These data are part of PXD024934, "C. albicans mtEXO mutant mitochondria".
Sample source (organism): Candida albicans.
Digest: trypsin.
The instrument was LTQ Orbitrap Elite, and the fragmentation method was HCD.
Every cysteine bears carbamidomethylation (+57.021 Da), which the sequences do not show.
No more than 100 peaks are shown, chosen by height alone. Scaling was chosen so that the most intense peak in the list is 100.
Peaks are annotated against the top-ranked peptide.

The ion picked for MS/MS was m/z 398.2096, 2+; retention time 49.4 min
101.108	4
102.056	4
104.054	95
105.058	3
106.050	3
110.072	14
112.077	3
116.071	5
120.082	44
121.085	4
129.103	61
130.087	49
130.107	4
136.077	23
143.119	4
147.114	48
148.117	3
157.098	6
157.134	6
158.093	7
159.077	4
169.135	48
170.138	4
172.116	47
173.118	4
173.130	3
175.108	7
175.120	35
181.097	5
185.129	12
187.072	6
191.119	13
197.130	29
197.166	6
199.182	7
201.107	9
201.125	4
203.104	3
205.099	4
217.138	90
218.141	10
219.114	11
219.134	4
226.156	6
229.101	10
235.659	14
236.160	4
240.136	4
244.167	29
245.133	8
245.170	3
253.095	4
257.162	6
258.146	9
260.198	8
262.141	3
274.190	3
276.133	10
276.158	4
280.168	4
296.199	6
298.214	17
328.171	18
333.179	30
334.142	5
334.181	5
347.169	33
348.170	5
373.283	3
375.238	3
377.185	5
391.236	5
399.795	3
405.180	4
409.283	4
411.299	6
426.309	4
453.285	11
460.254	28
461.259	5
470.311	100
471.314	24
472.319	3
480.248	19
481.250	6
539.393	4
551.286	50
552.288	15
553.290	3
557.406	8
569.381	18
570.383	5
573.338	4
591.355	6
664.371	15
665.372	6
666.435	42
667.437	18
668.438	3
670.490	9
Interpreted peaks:
147.114 y1 +K
276.158 y2 +E
333.179 y3 +G
480.248 y4 +F
551.286 y5 +A
664.371 y6 +I
245.133 b2 +MI
129.103 y1-H2O
130.087 y1-NH3
258.146 y2-H2O
217.138 a2
334.142 FGE internal
405.180 AFGE internal
101.108 immonium K
102.056 immonium E
104.054 immonium M
120.082 immonium F
105.058 immonium M isotope
121.085 immonium F isotope
130.107 y1-H2O isotope
148.117 y1 isotope
218.141 a2 isotope
334.181 y3 isotope
481.250 y4 isotope
552.288 y5 isotope
553.290 y5 2nd isotope
665.372 y6 isotope
Potential peptides: {"MIAFGEK": "almost certain, 99%"}
PTMs: none
Chemical formula: C36H58N8O10S
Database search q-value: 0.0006
Protein's organism: Candida albicans
Measured neutral mass: 794.405 Da